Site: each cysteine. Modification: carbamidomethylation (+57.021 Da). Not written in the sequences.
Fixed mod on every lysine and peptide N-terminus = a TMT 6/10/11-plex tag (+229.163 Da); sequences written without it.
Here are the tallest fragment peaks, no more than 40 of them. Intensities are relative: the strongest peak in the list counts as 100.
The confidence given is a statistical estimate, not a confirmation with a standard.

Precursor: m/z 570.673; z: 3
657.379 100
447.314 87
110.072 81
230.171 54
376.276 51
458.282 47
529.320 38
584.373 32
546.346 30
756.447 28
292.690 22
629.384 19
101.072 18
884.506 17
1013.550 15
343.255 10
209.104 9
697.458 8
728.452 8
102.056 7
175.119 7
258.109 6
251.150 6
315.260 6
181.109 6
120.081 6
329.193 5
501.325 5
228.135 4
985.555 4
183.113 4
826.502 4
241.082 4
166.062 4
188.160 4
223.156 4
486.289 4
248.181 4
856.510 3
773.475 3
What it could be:
  LDAQVQELHAK (99%)
Chemical formula: C70[13C]8H130N18[15N]2O22; Calculated mass: 1708.9878 Da; Share of listed intensity explained: 91%; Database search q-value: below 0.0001; From protein: Myosin-10 (Myh10, Q61879); Species: Mus musculus; Measured neutral mass: 1708.997 Da; Residues whose order the peaks leave open: none
Interpreted peaks:
657.379 100 (b4)
447.314 87 (y2)
110.072 81 (immonium H)
230.171 54 (tag ion)
376.276 51 (y1)
458.282 47 (b2)
529.320 38 (b3)
584.373 32 (y3)
546.346 30 (unknown)
756.447 28 (b5)
292.690 22 (y3^2)
629.384 19 (a4)
101.072 18 (immonium Q)
884.506 17 (b6)
1013.550 15 (b7)
343.255 10 (b1)
209.104 9 (internal-HA)
697.458 8 (y4)
728.452 8 (a5)
102.056 7 (immonium E)
175.119 7 (unknown)
258.109 6 (internal-QE)
251.150 6 (internal-LH)
315.260 6 (a1)
181.109 6 (internal-HA-CO)
120.081 6 (unknown)
329.193 5 (unknown)
501.325 5 (a3)
228.135 4 (internal-QV)
985.555 4 (a7)
183.113 4 (unknown)
826.502 4 (y5)
241.082 4 (unknown)
166.062 4 (unknown)
188.160 4 (unknown)
223.156 4 (internal-LH-CO)
486.289 4 (unknown)
248.181 4 (unknown)
856.510 3 (a6)
773.475 3 (unknown)

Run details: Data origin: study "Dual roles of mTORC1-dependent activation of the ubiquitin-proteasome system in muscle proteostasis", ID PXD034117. The sample material stems from Mus musculus. Experimental condition: material: skeletal muscle. Proteolysis was carried out with trypsin. Recorded on Q Exactive HF.